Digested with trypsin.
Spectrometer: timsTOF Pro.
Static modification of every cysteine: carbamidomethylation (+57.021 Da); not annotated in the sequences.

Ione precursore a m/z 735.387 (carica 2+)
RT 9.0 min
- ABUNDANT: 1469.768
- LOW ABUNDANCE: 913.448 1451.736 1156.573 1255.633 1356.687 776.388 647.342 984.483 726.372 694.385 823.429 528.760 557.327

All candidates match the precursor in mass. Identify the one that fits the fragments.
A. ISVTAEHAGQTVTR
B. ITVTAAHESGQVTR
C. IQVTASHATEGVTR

Answer: B, ITVTAAHESGQVTR.

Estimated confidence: 99%
Fragment matches: b6 (557.327); y6 (647.342); b7 (694.385); y7 (776.388); b8 (823.429); y8 (913.448); y9 (984.483); y11 (1156.573); y12 (1255.633); y13 (1356.687); prec (1469.768)